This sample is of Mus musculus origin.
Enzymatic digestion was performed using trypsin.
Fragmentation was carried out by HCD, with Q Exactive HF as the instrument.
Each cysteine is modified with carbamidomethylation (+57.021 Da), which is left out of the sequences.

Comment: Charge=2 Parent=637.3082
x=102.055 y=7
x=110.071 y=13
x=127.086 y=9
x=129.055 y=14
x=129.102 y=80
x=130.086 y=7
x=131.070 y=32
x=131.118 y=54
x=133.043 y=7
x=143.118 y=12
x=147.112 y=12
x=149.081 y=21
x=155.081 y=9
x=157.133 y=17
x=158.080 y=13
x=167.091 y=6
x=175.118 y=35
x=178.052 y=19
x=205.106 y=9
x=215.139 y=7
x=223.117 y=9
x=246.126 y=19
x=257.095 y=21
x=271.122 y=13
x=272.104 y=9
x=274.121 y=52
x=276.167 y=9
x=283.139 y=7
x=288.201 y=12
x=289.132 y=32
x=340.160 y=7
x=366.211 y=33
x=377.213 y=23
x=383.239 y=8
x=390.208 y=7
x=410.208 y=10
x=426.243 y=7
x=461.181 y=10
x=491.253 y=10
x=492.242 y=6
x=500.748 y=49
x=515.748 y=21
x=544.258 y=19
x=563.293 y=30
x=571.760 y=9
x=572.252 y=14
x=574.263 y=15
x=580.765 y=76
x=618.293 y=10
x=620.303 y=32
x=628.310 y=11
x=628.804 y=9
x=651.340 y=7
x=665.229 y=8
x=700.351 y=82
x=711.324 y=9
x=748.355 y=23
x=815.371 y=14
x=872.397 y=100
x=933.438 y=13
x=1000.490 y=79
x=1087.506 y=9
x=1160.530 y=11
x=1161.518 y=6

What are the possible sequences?
1) ICKGDHWTTR - 0.99

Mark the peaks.
  110.07 immonium H
  133.04 immonium C(cam)
  175.12 y1
  246.13 a2
  274.12 b2
  276.17 y2
  289.13 internal-CK
  377.21 y3
  461.18 internal-CKGD
  492.24 y8-NH3++
  500.75 y8++
  563.29 y4
  571.76 y9-H2O++
  572.25 y9-NH3++
  574.26 b5
  580.77 y9++
  700.35 y5
  711.32 b6
  815.37 y6
  872.40 y7
  1000.49 y8
  1160.53 y9

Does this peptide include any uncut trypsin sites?
1 skipped, after K3.